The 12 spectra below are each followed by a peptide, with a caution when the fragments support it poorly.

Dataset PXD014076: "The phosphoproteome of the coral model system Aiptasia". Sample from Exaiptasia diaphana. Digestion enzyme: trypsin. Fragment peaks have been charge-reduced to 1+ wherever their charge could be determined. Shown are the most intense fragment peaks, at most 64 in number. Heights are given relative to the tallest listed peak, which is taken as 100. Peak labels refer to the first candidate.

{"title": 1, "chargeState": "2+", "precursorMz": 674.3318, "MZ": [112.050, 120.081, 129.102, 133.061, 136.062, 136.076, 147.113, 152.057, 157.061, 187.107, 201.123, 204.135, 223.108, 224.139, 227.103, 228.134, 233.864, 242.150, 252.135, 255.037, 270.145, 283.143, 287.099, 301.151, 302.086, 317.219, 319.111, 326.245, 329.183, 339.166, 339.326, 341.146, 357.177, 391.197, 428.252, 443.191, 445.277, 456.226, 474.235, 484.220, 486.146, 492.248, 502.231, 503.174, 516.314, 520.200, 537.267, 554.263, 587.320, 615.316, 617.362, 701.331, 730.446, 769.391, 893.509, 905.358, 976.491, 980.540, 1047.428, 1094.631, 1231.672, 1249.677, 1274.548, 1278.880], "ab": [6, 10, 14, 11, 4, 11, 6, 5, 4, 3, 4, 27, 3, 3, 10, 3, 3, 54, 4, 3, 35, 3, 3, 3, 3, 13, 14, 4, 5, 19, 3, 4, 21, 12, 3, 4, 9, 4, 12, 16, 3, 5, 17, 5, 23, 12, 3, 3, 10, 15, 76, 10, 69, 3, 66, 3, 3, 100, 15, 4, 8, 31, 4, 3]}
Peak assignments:
- y1 +K, 147.113
- y2 +G, 204.135
- y3 +I, 317.219
- y4 +Q, 445.277
- y5 +A, 516.314
- y6 +T, 617.362
- y7 +L, 730.446
- y8 +Y, 893.509
- y9 +S, 980.540
- b2 +SS(+79.97), 255.037
- y1-H2O, 129.102
- y2-NH3, 187.107
- y4-NH3, 428.252
- b2-H3PO4, 157.061
- b3-H3PO4, 270.145
- b4-H3PO4, 357.177
- internal LS, 201.123
- internal QI, 242.150
- internal TAQ, 301.151
- Imm-Y, 136.076
Best candidate: SS(+79.97)LSYLTAQIGK
How sure: possible
Competing matches: S(+79.97)SLSYLTAQIGK (possible)
Same sequence; the site is what is uncertain.

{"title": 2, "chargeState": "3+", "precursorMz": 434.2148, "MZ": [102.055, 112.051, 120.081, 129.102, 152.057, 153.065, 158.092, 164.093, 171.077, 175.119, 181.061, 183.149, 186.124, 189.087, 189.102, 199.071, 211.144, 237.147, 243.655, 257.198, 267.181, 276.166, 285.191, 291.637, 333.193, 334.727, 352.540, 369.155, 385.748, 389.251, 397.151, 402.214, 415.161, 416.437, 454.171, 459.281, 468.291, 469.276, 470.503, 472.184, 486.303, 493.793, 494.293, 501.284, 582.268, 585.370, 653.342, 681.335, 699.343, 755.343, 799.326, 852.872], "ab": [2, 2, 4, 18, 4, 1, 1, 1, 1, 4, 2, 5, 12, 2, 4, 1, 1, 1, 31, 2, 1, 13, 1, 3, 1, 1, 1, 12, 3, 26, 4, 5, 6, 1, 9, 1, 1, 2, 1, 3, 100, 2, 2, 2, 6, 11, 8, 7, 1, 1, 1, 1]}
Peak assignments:
- y1 +R, 175.119
- y2 +T, 276.166
- y3 +L, 389.251
- y4 +P, 486.303
- y4++, 243.655
- y5 +V, 585.370
- y7++ +GK, 385.748
- y8++ +F, 459.281
- y1-NH3, 158.092
- y3-H2O++, 186.124
- y4-H2O, 468.291
- y4-NH3, 469.276
- y9-H3PO4++, 493.793
- b2-H2O, 199.071
- a1, 102.055
- a2, 189.087
- internal PL-CO, 183.149
- internal PL, 211.144
- internal GKV, 285.191
- internal FGK, 333.193
- Imm-F, 120.081
- y9-H3PO4++ isotope, 494.293
Best candidate: ESS(+79.97)FGKVPLTR
How sure: probable
Competing matches: ES(+79.97)SFGKVPLTR (unlikely)
Same sequence; the site is what is uncertain.
Cleavages seen: 7 of 10; Order taken from the database: E1-S3, G5-K6

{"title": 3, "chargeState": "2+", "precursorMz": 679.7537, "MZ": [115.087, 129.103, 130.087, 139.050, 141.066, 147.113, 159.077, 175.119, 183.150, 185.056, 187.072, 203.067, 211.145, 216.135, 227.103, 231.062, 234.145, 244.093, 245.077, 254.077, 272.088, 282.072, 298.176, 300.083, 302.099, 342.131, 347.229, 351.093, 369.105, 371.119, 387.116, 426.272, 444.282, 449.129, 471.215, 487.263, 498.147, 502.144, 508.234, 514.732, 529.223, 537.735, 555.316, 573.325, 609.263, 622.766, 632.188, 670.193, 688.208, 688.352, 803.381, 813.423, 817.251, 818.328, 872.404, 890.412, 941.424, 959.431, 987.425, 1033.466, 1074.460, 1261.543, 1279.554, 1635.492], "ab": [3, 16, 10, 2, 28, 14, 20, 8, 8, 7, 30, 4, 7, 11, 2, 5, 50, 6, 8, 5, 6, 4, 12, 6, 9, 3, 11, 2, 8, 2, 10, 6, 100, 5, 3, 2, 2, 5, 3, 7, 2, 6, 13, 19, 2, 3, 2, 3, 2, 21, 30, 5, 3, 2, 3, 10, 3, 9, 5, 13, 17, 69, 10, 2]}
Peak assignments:
- y1 +K, 147.113
- y2 +S, 234.145
- y3 +L, 347.229
- y4 +P, 444.282
- y5 +E, 573.325
- y6 +D, 688.352
- y7 +D, 803.381
- y8 +S, 890.412
- b2 +AD, 187.072
- b3 +D, 302.099
- y1-H2O, 129.103
- y1-NH3, 130.087
- y2-H2O, 216.135
- y4-H2O, 426.272
- y5-H2O, 555.316
- y8-H2O, 872.404
- y9-H3PO4, 959.431
- y10-H3PO4, 1074.460
- y10-H3PO4++, 537.735
- b4-H3PO4, 371.119
- b7-H3PO4, 688.208
- b8-H3PO4, 817.251
- a2, 159.077
- internal PL-CO, 183.150
- internal SD-H2O, 185.056
- internal SD, 203.067
- internal PL, 211.145
- internal EP, 227.103
- internal DD, 231.062
- internal DE, 245.077
- internal PLS, 298.176
- internal DEP, 342.131
Best candidate: ADDS(+79.97)SDDEPLSK
How sure: confident
Cleavages seen: 10 of 11; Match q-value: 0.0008; Order taken from the database: A1-D2

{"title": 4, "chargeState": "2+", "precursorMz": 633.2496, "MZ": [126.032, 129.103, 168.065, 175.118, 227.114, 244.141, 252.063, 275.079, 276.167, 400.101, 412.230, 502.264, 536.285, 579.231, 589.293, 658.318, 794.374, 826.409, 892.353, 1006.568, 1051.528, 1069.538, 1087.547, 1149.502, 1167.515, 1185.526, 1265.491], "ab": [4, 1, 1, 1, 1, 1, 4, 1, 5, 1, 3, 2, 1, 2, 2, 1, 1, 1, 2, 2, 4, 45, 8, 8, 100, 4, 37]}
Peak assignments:
- y1 +R, 175.118
- y2 +T, 276.167
- y4 +PE, 502.264
- y5 +S, 589.293
- b2 +SR, 244.141
- y6-H3PO4, 658.318
- b2-NH3, 227.114
- b4-H3PO4, 412.230
- b5-H3PO4, 579.231
- b8-H3PO4, 892.353
- p, 1265.491
Best candidate: SRS(+79.97)VS(+79.97)SPETR
How sure: probable
Cleavages seen: 5 of 9; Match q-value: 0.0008; Order taken from the database: S1-R2, S3-S5, P7-E8

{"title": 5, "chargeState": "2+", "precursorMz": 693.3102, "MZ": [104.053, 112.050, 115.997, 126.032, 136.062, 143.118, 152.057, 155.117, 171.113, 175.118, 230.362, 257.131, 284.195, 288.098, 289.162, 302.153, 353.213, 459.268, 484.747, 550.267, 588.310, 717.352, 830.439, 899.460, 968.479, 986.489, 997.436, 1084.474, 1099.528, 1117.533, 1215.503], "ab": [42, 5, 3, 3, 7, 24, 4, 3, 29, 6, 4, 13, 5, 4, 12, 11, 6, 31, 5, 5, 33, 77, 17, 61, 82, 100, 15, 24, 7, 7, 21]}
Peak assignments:
- y1 +R, 175.118
- y2 +N, 289.162
- y4 +GL, 459.268
- y5 +E, 588.310
- y6 +E, 717.352
- y7 +I, 830.439
- y8 +S(+79.97), 997.436
- y9 +S, 1084.474
- y10 +M, 1215.503
- b2 +GL, 171.113
- b3 +M, 302.153
- y8-H3PO4, 899.460
- y9-H3PO4, 986.489
- y10-H3PO4, 1117.533
- a2, 143.118
- Imm-M, 104.053
Best candidate: GLMSS(+79.97)IEEGLNR
How sure: confident
Cleavages seen: 9 of 11; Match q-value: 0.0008; Order taken from the database: G1-L2, G9-L10

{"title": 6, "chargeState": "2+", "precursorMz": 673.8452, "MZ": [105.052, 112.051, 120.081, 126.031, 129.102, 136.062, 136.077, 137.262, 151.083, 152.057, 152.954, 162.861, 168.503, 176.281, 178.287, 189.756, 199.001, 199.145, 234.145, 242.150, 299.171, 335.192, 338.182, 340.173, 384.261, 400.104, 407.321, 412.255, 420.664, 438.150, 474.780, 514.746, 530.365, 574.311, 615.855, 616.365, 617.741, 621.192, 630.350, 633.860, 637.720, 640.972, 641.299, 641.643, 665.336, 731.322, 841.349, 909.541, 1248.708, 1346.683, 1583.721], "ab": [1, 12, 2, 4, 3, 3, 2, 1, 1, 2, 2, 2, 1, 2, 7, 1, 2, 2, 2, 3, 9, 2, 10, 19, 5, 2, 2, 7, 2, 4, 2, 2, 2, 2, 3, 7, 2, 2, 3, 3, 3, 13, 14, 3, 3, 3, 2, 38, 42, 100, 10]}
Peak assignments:
- y2 +SK, 234.145
- y3 +T, 335.192
- y6 +PAL, 616.365
- y9 +PPV, 909.541
- b3 +RNS(+79.97), 438.150
- b6 +PPV, 731.322
- y1-H2O, 129.102
- b3-H3PO4, 340.173
- p-NH3++, 665.336
- p, 1346.683
Best candidate: RNS(+79.97)PPVPALTSK
How sure: probable
Cleavages seen: 4 of 11; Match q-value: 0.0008; Order taken from the database: R1-S3, P4-V6, P7-L9, S11-K12

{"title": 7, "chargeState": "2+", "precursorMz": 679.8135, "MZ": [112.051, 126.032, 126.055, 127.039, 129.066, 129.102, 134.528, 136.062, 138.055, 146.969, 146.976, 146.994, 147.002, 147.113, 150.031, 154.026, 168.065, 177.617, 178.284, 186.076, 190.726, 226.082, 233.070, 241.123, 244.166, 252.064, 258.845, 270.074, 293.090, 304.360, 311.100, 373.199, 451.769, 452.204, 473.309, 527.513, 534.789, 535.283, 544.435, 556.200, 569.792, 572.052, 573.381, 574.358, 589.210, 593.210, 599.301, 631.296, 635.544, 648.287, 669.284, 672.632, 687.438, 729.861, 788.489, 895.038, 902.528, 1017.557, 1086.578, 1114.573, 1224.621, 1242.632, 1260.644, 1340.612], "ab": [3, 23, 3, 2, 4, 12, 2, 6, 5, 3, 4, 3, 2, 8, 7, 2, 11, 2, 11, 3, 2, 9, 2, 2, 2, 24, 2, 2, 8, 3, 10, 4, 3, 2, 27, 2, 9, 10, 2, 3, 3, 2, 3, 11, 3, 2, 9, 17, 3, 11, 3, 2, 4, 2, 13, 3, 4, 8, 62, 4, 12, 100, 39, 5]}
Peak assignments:
- y1 +K, 147.113
- y4 +PTK, 473.309
- y5 +T, 574.358
- y6 +L, 687.438
- y7 +T, 788.489
- y8 +N, 902.528
- y8++, 451.769
- y9 +D, 1017.557
- y1-H2O, 129.102
- y10-H2O, 1086.578
Best candidate: S(+79.97)SSDNTLTPTKK
How sure: likely
Competing matches: SSS(+79.97)DNTLTPTKK (unlikely); SS(+79.97)SDNTLTPTKK (unlikely)
Same sequence; the site is what is uncertain.

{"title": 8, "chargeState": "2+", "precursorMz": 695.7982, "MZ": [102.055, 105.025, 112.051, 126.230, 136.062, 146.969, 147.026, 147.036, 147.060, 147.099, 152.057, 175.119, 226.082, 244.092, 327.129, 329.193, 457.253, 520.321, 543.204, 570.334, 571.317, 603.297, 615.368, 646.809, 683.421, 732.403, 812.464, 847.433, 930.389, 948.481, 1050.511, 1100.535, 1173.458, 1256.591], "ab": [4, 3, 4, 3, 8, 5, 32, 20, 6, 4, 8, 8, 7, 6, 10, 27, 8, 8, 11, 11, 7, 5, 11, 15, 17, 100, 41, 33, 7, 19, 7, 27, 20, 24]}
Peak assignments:
- y1 +R, 175.119
- y4 +FVV, 520.321
- y6 +PD, 732.403
- y7 +D, 847.433
- y8 +T, 948.481
- y11-H3PO4++, 603.297
- b3-H3PO4, 244.092
- p-H3PO4++, 646.809
Best candidate: SS(+79.97)STTDPDFVVR
How sure: possible
Competing matches: SSS(+79.97)TTDPDFVVR (possible); S(+79.97)SSTTDPDFVVR (unlikely)
Same sequence; the site is what is uncertain.

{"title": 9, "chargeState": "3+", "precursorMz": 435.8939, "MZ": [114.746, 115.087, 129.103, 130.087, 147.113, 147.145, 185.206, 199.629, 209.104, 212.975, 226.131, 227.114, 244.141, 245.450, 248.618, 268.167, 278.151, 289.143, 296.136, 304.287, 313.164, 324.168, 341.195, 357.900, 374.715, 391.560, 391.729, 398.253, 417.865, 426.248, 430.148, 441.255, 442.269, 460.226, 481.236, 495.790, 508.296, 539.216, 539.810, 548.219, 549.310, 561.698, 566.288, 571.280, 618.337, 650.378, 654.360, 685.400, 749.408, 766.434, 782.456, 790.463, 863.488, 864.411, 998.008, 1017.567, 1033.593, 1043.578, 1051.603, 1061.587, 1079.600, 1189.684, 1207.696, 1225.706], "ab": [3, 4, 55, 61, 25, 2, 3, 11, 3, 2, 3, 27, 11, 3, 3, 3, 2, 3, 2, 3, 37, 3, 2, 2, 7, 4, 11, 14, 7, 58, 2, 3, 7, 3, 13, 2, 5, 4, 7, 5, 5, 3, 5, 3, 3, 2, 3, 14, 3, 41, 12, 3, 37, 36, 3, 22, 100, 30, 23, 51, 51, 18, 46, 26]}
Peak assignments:
- y1 +K, 147.113
- y4 +PPT, 442.269
- y6 +SR, 685.400
- y7 +P, 782.456
- y7++, 391.729
- b2 +SR, 244.141
- b7, 864.411
- b8++ +P, 481.236
- y1-H2O, 129.103
- y1-NH3, 130.087
- b2-H2O, 226.131
- b2-NH3, 227.114
- b3-H3PO4, 313.164
- b4-H3PO4, 426.248
- b7-H3PO4, 766.434
- b8-H3PO4, 863.488
- b10-H3PO4, 1061.587
- b10-H2O++, 571.280
- internal PSR, 341.195
Best candidate: SRS(+79.97)LPSRPPTK
How sure: confident
Cleavages seen: 6 of 10; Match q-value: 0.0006; Order taken from the database: S1-R2, S3-L4, S6-R7, P9-T10

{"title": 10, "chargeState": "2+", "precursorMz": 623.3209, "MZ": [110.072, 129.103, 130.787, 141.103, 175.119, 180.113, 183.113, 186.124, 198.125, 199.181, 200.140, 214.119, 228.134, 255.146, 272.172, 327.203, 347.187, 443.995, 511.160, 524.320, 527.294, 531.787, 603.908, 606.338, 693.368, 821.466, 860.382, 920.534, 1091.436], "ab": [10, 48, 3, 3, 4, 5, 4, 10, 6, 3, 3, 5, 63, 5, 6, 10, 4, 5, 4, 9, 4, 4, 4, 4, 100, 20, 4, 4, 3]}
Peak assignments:
- y1 +R, 175.119
- y2 +P, 272.172
- y5 +PAS, 527.294
- b2 +IN, 228.134
- b3 +V, 327.203
- y2-NH3, 255.146
- y6-H2O, 606.338
- y7-H3PO4, 693.368
- y7-H3PO4++, 347.187
- y8-H3PO4, 821.466
- y9-H3PO4, 920.534
- b5-H3PO4, 524.320
- a2, 200.140
- internal NV-CO, 186.124
- internal NV, 214.119
Best candidate: INVKS(+79.97)PPASPR
How sure: confident
Cleavages seen: 5 of 10; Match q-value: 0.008; Order taken from the database: I1-N2, K4-P6, P7-S9

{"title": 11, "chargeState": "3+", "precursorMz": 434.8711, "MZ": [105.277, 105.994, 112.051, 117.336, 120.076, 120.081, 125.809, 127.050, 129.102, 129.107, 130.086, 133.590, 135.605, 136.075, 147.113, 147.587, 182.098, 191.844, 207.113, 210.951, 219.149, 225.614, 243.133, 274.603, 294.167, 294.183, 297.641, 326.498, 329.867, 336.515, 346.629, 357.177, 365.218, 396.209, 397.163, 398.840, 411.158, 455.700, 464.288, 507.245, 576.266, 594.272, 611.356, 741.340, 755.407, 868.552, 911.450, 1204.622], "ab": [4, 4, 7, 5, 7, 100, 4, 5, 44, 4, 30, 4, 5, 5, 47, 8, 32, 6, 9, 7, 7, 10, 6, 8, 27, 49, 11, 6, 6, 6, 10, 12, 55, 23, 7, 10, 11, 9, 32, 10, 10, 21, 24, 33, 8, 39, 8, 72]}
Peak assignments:
- y1 +K, 147.113
- y2 +F, 294.183
- y3 +A, 365.218
- y4 +V, 464.288
- y5 +F, 611.356
- y7 +GS, 755.407
- b2 +RH, 294.167
- b2++, 147.587
- b4++ +S(+79.97)S, 274.603
- b6++ +GS, 346.629
- y1-H2O, 129.102
- y1-NH3, 130.086
- b3-H3PO4++, 182.098
- b4-H3PO4++, 225.614
- b5-H3PO4, 507.245
- b6-H3PO4, 594.272
- b6-H3PO4++, 297.641
- b7-H3PO4, 741.340
- b7-H2O++, 411.158
- b9-H3PO4, 911.450
- Imm-F, 120.081
Best candidate: RHS(+79.97)SGSFVAFK
How sure: probable
Competing matches: RHSS(+79.97)GSFVAFK (unlikely)
Same sequence; the site is what is uncertain.
Cleavages seen: 7 of 10; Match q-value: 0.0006; Order taken from the database: R1-H2, S3-S4, G5-S6

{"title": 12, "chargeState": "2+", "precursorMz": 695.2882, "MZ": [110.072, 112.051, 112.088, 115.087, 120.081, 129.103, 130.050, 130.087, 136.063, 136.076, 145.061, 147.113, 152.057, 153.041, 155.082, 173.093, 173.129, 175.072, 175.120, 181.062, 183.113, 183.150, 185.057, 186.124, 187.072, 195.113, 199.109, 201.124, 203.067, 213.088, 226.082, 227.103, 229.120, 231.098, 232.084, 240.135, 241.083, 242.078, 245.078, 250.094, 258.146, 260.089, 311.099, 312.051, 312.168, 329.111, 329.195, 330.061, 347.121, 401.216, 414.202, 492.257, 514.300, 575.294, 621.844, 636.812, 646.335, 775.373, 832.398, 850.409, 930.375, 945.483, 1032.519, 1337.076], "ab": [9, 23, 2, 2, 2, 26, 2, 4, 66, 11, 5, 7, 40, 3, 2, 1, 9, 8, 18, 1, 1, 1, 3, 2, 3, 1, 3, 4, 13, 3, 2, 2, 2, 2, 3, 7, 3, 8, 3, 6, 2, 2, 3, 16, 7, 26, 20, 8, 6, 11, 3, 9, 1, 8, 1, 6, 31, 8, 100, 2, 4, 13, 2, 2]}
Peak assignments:
- y1 +R, 175.120
- y3 +PG, 329.195
- y4 +Y, 492.257
- y8, 930.375
- b2 +DS, 203.067
- b3 +G, 260.089
- b4 +S, 347.121
- y3-NH3, 312.168
- y5-H3PO4, 575.294
- y6-H3PO4, 646.335
- y7-H3PO4, 775.373
- y8-H3PO4, 832.398
- y9-H3PO4, 945.483
- y10-H3PO4, 1032.519
- b2-H2O, 185.057
- b3-H2O, 242.078
- b4-H2O, 329.111
- a2, 175.072
- internal SG, 145.061
- internal PG, 155.082
- internal SI-CO, 173.129
- internal SI-H2O, 183.113
- internal GE, 187.072
- internal SI, 201.124
- internal GSI-H2O, 240.135
- internal GSI, 258.146
- Imm-R-NH3, 112.088
- Imm-Y, 136.076
Best candidate: DSGSIGEAT(+79.97)YPGR
How sure: confident
Cleavages seen: 7 of 12; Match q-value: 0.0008; Order taken from the database: D1-S2, G6-T9, P11-G12